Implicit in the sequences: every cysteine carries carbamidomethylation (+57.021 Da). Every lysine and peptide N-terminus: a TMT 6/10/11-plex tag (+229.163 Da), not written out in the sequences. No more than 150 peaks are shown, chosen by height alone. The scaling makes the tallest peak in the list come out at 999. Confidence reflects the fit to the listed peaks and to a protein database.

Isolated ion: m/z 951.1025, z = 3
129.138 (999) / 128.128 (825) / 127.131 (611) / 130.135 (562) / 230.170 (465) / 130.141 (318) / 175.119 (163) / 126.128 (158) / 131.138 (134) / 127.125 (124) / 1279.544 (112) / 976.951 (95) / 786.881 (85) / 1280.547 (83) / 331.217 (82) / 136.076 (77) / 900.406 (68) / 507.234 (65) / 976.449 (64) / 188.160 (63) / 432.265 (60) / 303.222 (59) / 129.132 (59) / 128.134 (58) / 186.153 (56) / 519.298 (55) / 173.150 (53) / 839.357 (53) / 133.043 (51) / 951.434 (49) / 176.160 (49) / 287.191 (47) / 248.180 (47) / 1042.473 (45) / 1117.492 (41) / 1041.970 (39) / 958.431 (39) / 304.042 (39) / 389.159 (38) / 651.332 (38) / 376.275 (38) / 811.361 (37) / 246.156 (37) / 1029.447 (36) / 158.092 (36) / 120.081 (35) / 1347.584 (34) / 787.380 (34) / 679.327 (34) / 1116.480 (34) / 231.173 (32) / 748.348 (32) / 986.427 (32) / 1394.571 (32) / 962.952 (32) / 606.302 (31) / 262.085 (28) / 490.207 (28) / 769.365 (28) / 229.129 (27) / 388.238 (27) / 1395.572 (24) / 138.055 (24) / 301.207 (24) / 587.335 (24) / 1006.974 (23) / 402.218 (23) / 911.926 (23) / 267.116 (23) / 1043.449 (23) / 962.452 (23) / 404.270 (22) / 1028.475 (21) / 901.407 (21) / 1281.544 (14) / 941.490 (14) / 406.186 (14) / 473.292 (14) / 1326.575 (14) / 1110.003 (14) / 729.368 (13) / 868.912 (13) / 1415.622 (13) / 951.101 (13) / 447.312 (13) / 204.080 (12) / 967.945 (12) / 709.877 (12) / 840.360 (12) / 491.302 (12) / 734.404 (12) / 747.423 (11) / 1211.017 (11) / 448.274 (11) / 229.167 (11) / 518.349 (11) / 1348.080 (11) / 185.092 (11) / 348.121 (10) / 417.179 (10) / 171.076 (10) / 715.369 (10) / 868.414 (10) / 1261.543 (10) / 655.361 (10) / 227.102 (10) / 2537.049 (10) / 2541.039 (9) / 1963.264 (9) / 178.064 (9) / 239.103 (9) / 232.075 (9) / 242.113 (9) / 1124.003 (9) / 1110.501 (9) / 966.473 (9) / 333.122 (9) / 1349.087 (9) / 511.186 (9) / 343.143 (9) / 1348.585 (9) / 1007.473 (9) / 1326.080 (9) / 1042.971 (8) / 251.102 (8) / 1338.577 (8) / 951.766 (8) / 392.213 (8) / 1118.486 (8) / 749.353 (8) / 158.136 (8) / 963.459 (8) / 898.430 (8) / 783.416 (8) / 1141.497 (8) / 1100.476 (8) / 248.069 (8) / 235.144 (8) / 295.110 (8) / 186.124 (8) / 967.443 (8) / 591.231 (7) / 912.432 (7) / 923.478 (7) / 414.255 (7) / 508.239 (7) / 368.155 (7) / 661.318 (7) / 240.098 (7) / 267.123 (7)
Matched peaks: 120.081 = immonium F, 126.128 = reporter, 127.125 = reporter, 127.131 = reporter, 128.128 = reporter, 128.134 = reporter, 129.132 = reporter, 129.138 = reporter, 130.135 = reporter, 130.141 = reporter, 131.138 = reporter, 133.043 = immonium C(cam), 136.076 = immonium Y, 158.092 = y_1-NH3, 175.119 = y_1, 204.080 = internal CA-CO, 229.129 = y_2-NH3, 230.170 = whole tag, 231.173 = whole tag isotope, 232.075 = internal CA, 246.156 = y_2, 248.069 = internal SC, 251.102 = internal YS, 262.085 = internal TC, 267.116 = internal MY-CO, 295.110 = internal MY, 303.222 = a_1, 331.217 = b_1, 333.122 = internal TCA, 348.121 = internal SEM, 389.159 = y_3-NH3, 404.270 = a_2, 406.186 = y_3, 414.255 = b_2-H2O, 432.265 = b_2, 473.292 = internal KD, 490.207 = y_4-NH3, 491.302 = a_3, 507.234 = y_4, 508.239 = y_4 isotope, 511.186 = internal YSEM, 519.298 = b_3, 587.335 = internal GGKD, 606.302 = y_5, 651.332 = a_4, 661.318 = b_4-H2O, 679.327 = b_4, 729.368 = b_9^2+, 769.365 = y_6, 786.881 = b_10^2+, 787.380 = b_10^2+ isotope, 811.361 = a_5, 839.357 = b_5, 840.360 = b_5 isotope, 868.414 = b_11^2+, 868.912 = b_11^2+ isotope, 900.406 = y_7, 901.407 = y_7 isotope, 911.926 = b_12^2+, 912.432 = b_12^2+ isotope, 951.101 = parent^3+, 958.431 = a_6, 967.443 = b_13-H2O^2+, 967.945 = b_13-NH3^2+, 976.449 = b_13^2+, 976.951 = b_13^2+ isotope, 986.427 = b_6, 1006.974 = y_15^2+, 1007.473 = y_15^2+ isotope, 1029.447 = y_8, 1041.970 = b_14^2+, 1042.473 = b_14^2+ isotope, 1042.971 = b_14^2+ 2nd isotope, 1043.449 = b_7, 1100.476 = b_8, 1116.480 = y_9, 1117.492 = y_9 isotope, 1118.486 = y_9 2nd isotope, 1261.543 = y_10-H2O, 1279.544 = y_10, 1280.547 = y_10 isotope, 1281.544 = y_10 2nd isotope, 1394.571 = y_11, 1395.572 = y_11 isotope
Best candidate: TTSCCFGGKDYSEMYVTCAR - 0.99
PTMs: only the fixed ones; Molecular formula: C114[13C]8H189N29[15N]2O39S4; Calculated mass: 2850.2851 Da; Mass error: +0.2 ppm; Share of listed intensity explained: 85%; Cleavages seen: 19 of 19; Order not shown by the fragments: none

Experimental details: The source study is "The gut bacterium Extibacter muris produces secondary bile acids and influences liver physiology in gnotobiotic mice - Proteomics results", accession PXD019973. The sample was taken from Mus musculus. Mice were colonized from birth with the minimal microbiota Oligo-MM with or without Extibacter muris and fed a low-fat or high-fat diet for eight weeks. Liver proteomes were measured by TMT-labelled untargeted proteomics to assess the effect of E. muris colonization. Sample details: material: liver. The proteins underwent trypsin digestion. The mass spectrometer used for acquisition was Q Exactive HF.